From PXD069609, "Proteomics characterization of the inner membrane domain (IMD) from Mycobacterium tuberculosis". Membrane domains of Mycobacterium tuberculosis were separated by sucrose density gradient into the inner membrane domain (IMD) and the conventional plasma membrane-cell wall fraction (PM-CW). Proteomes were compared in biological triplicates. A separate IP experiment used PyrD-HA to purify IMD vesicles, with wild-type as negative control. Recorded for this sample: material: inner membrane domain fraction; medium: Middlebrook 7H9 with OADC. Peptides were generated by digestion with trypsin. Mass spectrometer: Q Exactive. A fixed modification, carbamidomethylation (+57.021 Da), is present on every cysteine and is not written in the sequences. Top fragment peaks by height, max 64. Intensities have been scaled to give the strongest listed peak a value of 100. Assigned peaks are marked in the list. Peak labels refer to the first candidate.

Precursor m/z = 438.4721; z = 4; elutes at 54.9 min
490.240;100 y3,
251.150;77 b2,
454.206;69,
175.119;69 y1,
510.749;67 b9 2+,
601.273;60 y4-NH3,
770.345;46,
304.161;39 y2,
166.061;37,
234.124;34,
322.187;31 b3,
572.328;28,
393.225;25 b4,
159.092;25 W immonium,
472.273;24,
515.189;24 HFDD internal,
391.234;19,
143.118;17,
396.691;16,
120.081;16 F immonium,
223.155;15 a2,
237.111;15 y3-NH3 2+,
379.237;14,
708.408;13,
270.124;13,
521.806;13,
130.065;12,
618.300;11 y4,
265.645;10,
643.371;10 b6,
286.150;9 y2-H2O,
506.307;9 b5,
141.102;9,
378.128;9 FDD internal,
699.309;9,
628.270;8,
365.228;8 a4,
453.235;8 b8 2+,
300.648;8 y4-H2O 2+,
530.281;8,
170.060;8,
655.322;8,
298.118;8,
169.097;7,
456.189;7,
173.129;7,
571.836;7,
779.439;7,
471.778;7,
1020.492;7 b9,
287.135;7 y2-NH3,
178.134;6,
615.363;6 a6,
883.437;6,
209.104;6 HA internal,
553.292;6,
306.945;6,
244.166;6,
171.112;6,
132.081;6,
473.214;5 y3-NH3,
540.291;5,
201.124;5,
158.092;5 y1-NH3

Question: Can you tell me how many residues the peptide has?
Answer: 14 residues in total.

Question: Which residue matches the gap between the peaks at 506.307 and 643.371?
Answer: The interval measures 137.064 and matches histidine (H), residue mass 137.059.

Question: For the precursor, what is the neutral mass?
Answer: 1749.859 Da. Working: subtract the proton mass 1.00728 from the m/z, then multiply by 4.

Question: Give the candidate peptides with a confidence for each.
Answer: IHAAIHFDDLQWER
Reliability: 0.99
Alternatives: none